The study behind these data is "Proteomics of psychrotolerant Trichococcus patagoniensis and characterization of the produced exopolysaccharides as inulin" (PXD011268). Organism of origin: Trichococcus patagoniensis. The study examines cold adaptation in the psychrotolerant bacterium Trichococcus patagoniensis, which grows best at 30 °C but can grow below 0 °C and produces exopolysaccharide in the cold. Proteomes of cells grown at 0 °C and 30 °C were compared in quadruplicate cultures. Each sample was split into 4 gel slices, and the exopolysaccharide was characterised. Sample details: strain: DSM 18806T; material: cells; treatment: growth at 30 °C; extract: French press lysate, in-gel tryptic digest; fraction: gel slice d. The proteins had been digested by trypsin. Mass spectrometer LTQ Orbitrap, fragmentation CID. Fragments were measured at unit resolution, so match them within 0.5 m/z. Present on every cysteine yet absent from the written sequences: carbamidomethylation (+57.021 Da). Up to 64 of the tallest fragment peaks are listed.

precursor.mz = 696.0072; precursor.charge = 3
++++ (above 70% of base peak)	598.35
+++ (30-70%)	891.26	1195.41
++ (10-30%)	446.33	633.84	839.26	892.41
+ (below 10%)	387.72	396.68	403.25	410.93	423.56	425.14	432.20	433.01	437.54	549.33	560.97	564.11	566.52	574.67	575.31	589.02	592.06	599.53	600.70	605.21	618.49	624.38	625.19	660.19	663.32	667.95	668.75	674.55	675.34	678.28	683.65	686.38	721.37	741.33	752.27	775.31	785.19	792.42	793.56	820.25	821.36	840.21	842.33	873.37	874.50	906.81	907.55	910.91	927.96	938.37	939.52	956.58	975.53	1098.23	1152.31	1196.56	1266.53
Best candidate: HQKVVEVAPCVSM[Oxidation]SDEVR [high]
Calculated monoisotopic mass: 2084.9983 Da
Precursor error: +0.7 ppm
Cleavages seen: 10 of 17
Precursor neutral mass: 2085.000 Da
Residues the ladder does not order: H1-Q2, K3-E6, P9-C10, S14-D15, V17-R18
Peaks accounted for: 605.21 [y5], 752.27 [y6], 839.26 [y7], 938.37 [y8], 1195.41 [y10], 598.35 [y10++], 1266.53 [y11], 633.84 [y11++], 910.91 [y16++], 721.37 [b6], 891.26 [b8], 446.33 [b8++], 574.67 [b10++], 624.38 [b11++], 667.95 [b12++], 741.33 [b13++], 842.33 [b15++], 906.81 [b16++], 873.37 [b8-H2O], 792.42 [a7], 674.55 [y12-H2O++ or y12-NH3++], 840.21 [y7 M+1], 892.41 [b8 M+1], 939.52 [y8 M+1], 1196.56 [y10 M+1]